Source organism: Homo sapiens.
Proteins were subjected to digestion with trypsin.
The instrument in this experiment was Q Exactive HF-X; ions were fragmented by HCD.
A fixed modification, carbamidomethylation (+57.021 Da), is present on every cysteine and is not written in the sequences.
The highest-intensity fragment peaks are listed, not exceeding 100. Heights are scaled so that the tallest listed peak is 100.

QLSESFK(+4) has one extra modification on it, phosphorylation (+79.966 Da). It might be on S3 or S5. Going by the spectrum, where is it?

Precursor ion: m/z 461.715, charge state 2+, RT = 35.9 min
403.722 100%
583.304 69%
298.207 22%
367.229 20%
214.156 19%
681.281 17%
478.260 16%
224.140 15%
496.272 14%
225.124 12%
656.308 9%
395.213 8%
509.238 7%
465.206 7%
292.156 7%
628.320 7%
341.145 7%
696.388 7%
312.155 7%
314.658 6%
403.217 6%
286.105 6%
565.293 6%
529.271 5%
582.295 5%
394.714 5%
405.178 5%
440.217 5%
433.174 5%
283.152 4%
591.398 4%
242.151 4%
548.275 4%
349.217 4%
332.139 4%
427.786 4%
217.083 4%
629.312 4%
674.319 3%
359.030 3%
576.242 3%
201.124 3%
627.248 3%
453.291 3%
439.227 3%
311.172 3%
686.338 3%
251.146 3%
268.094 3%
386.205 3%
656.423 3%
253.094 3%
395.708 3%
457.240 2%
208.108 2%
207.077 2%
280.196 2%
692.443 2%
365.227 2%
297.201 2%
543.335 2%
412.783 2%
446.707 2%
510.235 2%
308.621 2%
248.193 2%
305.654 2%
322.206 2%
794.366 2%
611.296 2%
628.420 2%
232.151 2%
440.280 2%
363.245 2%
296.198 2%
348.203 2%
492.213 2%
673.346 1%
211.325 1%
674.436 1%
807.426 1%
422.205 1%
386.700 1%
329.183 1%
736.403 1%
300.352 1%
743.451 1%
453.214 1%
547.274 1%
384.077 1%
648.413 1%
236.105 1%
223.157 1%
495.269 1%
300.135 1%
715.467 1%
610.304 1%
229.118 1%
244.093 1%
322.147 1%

QLSES(ph)FK(+4), with S5 as the site. Compatible with b3 at 329.183 and y3 at 465.206: S5. Not compatible: S3.

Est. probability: 0.99
Fragment ions:
201.12 int LS
214.16 a2
217.08 int SE
224.14 b2-18
225.12 b2-17
242.15 b2
280.20 y2-18
292.16 y5-98(2+)
298.21 y2
311.17 b3-18
312.16 b3-17
329.18 b3
332.14 y5-18(2+)
341.15 y5(2+)
367.23 y3-98
440.22 b4-18
465.21 y3
496.27 y4-98
576.24 y4-18
583.30 y5-98
674.32 b6-98
681.28 y5
696.39 y6-98
794.37 y6